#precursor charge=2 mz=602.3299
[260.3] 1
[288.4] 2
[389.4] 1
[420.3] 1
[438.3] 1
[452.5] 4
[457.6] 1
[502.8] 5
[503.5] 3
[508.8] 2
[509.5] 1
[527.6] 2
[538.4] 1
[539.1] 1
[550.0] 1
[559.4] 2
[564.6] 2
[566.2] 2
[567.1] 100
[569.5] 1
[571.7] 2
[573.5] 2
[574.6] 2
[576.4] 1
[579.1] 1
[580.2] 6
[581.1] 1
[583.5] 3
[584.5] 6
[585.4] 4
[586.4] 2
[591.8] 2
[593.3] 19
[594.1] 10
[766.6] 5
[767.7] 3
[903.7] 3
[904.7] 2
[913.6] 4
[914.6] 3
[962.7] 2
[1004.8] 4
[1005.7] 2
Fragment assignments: {"593.3": "prec-H2O^2", "766.6": "y(6)", "1004.8": "y(8)", "452.5": "y(7)^2", "767.7": "y(6) M+1", "903.7": "y(7)", "583.5": "b(5)-H2O", "573.5": "a(5)", "1005.7": "y(8) M+1", "904.7": "y(7) M+1"}
Best match: [Carbamidomethyl]-AATHYTITIR
Conf.: 70%
Also possible: something unlisted (confidence 30%)

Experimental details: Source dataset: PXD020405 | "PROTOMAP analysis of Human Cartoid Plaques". Biological source: Homo sapiens. Sample details: material: carotid atherosclerotic plaque tissue; clinical group: carotid atherosclerosis; method: SDS-PAGE in-gel tryptic digest, label-free LC-MS/MS; fraction: gel band 1. Digestion of the proteins employed trypsin. Fragmentation = CID. Fragment m/z values are accurate only to about 0.5.